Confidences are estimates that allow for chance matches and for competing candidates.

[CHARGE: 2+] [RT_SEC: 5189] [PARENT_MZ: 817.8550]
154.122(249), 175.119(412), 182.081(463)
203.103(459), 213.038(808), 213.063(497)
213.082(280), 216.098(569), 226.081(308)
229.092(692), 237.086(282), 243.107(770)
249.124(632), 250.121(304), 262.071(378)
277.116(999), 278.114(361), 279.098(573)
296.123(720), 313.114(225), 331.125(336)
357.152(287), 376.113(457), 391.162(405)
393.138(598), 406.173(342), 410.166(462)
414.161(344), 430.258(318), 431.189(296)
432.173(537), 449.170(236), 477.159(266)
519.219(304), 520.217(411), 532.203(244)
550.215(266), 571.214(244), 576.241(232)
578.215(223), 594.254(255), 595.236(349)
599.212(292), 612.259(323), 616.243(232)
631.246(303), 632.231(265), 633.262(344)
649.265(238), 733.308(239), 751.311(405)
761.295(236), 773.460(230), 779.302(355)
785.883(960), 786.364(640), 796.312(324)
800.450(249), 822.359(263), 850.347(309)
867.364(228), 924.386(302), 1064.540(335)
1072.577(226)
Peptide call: FENQNYAGVTTNNY [0.99]
Modifications: none; Calculated mass: 1633.7009 Da; Error: -3.3 ppm; Intensity explained: 41%; Bonds covered: 11 of 13; Taxon: Chlamydomonas reinhardtii; Observed mass: 1633.695 Da; Specificity: one end was not made by the enzyme; Order not fixed by the main ion series: F1-E2
Fragment matches:
182.081,y(1)
249.124,a(2)
277.116,b(2)
278.114,y(2)-H2O
279.098,y(2)-NH3
296.123,y(2)
357.152,internal NQN
391.162,b(3)
393.138,y(3)-NH3
406.173,internal QNY
410.166,y(3)
431.189,internal TTNN
519.219,b(4)
520.217,internal NQNY
594.254,y(5)-H2O
595.236,y(5)-NH3
612.259,y(5)
616.243,b(5)-NH3
633.262,b(5)
779.302,b(6)-NH3
796.312,b(6)
822.359,y(8)-NH3
850.347,b(7)-NH3
867.364,b(7)
924.386,b(8)

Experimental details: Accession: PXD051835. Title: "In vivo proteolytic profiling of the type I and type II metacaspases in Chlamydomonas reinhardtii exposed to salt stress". Derived from Chlamydomonas reinhardtii. The sample: material: cells; extract: N-terminal peptides enriched by strong cation exchange; mix: wild type (light label) and metacaspase mutant (heavy label). Proteolysis was carried out with trypsin. Instrument: Q Exactive HF; fragmentation: HCD.